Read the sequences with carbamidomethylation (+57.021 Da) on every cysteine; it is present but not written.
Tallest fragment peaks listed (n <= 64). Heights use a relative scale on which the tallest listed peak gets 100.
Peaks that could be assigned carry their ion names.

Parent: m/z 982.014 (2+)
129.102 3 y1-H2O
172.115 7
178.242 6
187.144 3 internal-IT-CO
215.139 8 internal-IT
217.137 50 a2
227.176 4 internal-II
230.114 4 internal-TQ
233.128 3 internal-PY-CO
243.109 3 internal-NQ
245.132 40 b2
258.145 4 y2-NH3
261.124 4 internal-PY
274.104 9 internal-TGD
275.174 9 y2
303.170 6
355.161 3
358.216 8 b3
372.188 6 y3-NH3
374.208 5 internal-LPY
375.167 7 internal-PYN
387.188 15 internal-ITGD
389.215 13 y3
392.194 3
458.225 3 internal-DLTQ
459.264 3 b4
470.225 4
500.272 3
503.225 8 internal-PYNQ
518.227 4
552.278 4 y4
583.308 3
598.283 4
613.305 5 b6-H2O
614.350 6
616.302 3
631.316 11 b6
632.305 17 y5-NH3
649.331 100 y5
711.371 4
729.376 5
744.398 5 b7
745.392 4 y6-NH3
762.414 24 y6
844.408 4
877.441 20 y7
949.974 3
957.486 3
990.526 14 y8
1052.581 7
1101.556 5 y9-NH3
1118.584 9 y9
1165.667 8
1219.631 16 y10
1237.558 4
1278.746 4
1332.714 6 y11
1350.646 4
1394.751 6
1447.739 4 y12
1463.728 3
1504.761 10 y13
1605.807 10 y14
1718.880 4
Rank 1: MIITGDLTQIDLPYNQK
Probability: 0.99
PTMs: none | Calculated monoisotopic mass: 1962.0132 Da | Intensity explained: 81% | Bond coverage: 14 of 16 | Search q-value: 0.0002 | Neutral mass: 1962.013 Da

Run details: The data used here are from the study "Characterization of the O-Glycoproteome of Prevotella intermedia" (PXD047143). Taxon: Prevotella intermedia ATCC 25611 = DSM 20706. Conditions of this sample: strain: ATCC 25611. Enzymatic digestion was performed using trypsin. Recorded with HCD fragmentation (instrument: Orbitrap Fusion Lumos).